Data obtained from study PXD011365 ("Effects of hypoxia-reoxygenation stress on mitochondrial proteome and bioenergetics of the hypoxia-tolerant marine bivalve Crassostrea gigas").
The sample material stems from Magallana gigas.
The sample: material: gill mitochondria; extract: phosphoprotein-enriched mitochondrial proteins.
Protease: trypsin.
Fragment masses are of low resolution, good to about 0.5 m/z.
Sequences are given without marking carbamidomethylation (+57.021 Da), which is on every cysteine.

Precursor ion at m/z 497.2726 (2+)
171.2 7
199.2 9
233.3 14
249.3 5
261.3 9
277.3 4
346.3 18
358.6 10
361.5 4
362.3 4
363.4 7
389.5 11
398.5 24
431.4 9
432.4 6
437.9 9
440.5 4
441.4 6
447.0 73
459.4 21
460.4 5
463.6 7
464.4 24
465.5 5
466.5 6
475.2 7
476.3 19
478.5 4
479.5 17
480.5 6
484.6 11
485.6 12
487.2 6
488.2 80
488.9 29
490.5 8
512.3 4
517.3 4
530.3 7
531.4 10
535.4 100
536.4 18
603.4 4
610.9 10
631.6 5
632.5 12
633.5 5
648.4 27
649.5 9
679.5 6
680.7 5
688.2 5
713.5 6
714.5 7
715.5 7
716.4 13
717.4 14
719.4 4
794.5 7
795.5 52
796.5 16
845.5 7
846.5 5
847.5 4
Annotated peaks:
y_3 +TSR: 363.4
y_4 +T: 464.4
y_5 +A: 535.4
y_6 +I: 648.4
y_7 +F: 795.5
y_7 2+: 398.5
y_8 2+ +P: 447.0
b_2 +TP: 199.2
b_3 +F: 346.3
b_4 +I: 459.4
b_5 +A: 530.3
y_5-H2O: 517.3
y_7-H2O 2+: 389.5
b_4-H2O: 441.4
b_5-H2O: 512.3
b_7-H2O: 714.5
a_2: 171.2
a_6: 603.4
prec-H2O 2+: 488.2
b_4 M+1: 460.4
y_4 M+1: 465.5
y_5 M+1: 536.4
y_6 M+1: 649.5
y_7 M+1: 796.5
Proposed peptide: TPFIATTSR
Reliability: 99%
Runners-up: none found
Modified residues: none
Molecular formula: C44H72N12O14
Precursor error: +1.6 ppm
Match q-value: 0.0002